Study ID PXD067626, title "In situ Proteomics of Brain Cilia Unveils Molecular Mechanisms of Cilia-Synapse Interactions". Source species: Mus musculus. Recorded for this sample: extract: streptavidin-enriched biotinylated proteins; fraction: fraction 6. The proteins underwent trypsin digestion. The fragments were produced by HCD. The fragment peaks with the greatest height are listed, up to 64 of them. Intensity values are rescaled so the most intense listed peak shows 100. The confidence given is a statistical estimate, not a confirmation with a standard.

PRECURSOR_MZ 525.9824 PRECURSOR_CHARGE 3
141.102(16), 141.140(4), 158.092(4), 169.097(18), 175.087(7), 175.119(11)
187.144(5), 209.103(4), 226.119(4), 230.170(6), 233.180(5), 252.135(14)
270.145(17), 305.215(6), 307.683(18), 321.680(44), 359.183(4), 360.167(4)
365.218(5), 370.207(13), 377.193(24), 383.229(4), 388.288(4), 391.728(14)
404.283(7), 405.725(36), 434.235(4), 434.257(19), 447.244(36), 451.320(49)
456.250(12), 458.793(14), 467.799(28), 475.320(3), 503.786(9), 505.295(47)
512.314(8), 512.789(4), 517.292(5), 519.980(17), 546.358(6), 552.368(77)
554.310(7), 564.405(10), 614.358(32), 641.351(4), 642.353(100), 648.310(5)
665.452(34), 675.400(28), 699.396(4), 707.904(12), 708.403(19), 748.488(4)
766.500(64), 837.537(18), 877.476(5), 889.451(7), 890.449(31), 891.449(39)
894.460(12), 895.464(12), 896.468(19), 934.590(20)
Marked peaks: 451.320 [y1+], 552.368 [y2+], 665.452 [y3+], 766.500 [y4+], 837.537 [y5+], 934.590 [y6+], 467.799 [y6++], 434.257 [b1+], 505.295 [b2+], 642.353 [b3+], 321.680 [b3++], 370.207 [b4++], 405.725 [b5++], 456.250 [b6++], 512.789 [b7++], 748.488 [y4-H2O+], 458.793 [y6-H2O++], 447.244 [b6-H2O++], 503.786 [b7-H2O++], 554.310 [b8-H2O++], 614.358 [a3+], 519.980 [precursor-H2O+++], 141.102 [internal PA-CO], 169.097 [internal PA], 209.103 [internal AH], 252.135 [internal PAT-H2O], 270.145 [internal PAT], 377.193 [internal AHPA], 383.229 [internal PATL], 305.215 [whole tag]
Candidates, best first: {"(+304.21)-EAHPATLTK(+304.21)": 0.99}
PTMs: a TMTpro tag on the N-terminus and a TMTpro tag on K9
Monoisotopic mass: 1574.9277 Da
Explained intensity: 70%
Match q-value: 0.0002
Protein: Small G protein signaling modulator 2 (Sgsm2, Q80U12)
Position in protein: 623-631
Species: Mus musculus
Precursor neutral mass: 1574.925 Da
Order taken from the database: none